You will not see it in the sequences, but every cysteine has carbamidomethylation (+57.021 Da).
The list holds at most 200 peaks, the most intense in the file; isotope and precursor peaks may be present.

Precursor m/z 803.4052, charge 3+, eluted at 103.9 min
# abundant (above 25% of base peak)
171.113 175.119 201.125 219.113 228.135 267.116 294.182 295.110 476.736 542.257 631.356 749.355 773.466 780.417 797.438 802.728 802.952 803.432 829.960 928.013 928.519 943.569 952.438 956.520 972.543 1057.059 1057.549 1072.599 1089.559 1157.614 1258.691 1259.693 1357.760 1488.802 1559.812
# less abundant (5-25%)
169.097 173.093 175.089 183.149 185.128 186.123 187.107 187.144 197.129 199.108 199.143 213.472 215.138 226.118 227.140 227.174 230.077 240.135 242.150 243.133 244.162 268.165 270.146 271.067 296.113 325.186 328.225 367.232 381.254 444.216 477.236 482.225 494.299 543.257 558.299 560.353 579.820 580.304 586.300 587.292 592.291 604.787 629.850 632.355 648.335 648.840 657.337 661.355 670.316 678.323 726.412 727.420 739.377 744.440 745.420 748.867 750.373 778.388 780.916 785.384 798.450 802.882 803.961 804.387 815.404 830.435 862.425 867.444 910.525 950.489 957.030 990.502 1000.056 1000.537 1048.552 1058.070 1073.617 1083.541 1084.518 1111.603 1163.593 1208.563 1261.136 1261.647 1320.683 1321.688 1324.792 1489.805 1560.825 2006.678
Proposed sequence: YMN(+0.98)SGPVVAMVWEGLNVVKTGR 0.85 / YMNSGPVVAMVWEGLNVVKTGR selected as M+1 0.10
Deamidation and a 13C precursor both add about 1 Da.
PTMs: deamidation on N3
Formula: C107H170N28O31S2
Error: -3.8 ppm
Intensity explained: 32%
Cleavages seen: 14 of 21
Measured neutral mass: 2407.194 Da
Fragment annotation under the best match: 267.116 -> a2 | 1258.691 -> y11 | 943.569 -> y9 | 1559.812 -> y14 | 1259.693 -> y11 isotope | 1357.760 -> y12 | 780.417 -> y14++ | 1488.802 -> y13 | 175.119 -> y1 | 928.519 -> y17++ isotope | 1072.599 -> y10 | 295.110 -> b2 | 928.013 -> y17++ | 829.960 -> y15++ | 773.466 -> y7 | 956.520 -> y18++ | 1048.552 -> y20-H2O++ | 1489.805 -> y13 isotope | 1000.056 -> y19++ | 957.030 -> y18++ isotope | 780.916 -> y14++ isotope | 1560.825 -> y14 isotope | 629.850 -> y11++ | 367.232 -> int(PVVA) | 560.353 -> y5 | 296.113 -> b2 isotope

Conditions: Source species: Homo sapiens. Sample conditions: material: lung tissue; clinical group: lung adenocarcinoma tumor; method: nanoLC-MS/MS, Q Exactive Plus, data-dependent, label-free. Proteolysis: trypsin. The experiment used HCD for fragmentation.